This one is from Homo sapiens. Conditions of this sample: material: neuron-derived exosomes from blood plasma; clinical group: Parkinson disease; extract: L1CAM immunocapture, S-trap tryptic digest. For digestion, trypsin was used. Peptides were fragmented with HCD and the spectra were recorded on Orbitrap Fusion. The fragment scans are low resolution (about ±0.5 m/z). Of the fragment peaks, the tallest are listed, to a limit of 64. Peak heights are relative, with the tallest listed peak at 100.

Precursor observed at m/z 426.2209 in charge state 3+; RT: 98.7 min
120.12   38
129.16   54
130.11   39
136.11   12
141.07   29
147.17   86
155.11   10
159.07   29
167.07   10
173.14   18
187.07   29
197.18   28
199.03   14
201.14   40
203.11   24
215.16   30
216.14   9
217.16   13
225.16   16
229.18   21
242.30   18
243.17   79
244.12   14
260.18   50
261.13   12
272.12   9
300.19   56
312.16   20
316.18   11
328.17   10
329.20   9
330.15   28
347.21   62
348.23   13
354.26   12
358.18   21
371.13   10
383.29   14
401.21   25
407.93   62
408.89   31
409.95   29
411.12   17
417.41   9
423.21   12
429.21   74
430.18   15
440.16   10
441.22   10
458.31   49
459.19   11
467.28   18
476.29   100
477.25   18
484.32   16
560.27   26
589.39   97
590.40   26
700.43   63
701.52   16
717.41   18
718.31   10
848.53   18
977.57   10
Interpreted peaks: {"y1-H2O": 129.16, "y1": 147.17, "a2": 159.07, "b2": 187.07, "y2-NH3": 243.17, "y2": 260.18, "b3": 300.19, "y3": 347.21, "b7++ or a4": 401.21, "b4": 429.21, "b4 isotope": 430.18, "y4-H2O": 458.31, "y4-H2O isotope": 459.19, "y4": 476.29, "y4 isotope": 477.25, "b5": 560.27, "y5": 589.39, "y5 isotope": 590.40, "y6": 717.41, "y6 isotope": 718.31, "y7": 848.53, "y8": 977.57}
Call: ADLEMQIESLK
Est. probability: 99%
Formula: C54H93N13O20S; Calculated mass: 1275.6381 Da; Bond coverage: 9 of 10; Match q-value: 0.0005; From protein: Keratin, type I cytoskeletal 14 (KRT14, P02533); Location: 233-243; Organism: Homo sapiens; Order not fixed by the main ion series: A1-D2